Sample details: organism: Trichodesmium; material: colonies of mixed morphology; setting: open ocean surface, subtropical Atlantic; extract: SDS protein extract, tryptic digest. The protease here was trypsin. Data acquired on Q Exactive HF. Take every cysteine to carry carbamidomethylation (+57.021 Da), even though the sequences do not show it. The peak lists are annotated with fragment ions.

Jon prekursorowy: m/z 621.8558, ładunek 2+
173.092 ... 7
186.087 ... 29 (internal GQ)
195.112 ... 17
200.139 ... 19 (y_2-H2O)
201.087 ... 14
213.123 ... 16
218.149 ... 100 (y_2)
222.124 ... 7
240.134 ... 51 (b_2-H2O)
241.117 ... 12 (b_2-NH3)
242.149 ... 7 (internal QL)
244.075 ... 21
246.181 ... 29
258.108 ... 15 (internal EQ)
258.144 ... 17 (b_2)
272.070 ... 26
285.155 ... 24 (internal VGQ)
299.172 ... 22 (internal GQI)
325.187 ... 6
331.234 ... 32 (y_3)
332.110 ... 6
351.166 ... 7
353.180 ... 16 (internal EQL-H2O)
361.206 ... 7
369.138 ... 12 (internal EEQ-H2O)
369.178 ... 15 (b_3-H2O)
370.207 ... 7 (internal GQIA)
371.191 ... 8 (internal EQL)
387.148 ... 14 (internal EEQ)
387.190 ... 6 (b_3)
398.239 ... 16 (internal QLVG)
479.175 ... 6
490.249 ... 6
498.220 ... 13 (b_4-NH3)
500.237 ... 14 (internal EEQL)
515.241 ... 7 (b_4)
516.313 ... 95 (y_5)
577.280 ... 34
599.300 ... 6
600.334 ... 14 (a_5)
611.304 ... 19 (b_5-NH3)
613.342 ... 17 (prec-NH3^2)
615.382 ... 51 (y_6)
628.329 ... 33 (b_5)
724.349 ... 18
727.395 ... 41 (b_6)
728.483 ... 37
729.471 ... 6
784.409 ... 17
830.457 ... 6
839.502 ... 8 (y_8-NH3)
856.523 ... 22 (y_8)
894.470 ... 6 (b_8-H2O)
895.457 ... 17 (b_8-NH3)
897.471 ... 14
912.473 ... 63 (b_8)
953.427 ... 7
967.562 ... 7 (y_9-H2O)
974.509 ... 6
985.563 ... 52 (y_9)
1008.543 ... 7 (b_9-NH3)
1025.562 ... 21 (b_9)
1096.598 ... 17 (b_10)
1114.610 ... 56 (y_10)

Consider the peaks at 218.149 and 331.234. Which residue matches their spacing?
The gap amounts to 113.085; the matching residue is leucine or isoleucine (L/I) at residue mass 113.084.

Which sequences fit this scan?
KEEQLVGQIAK [0.99]

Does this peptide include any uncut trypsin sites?
After K1; 1 in total.

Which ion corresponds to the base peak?
m/z 218.149 is assigned as y_2, that is, the last 2 residues (AK), charge 1+.

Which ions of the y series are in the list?
y2, y3, y5, y6, y8, y9 and y10.

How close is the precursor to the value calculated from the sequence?
Calc. m/z 621.8563, error -0.7 ppm.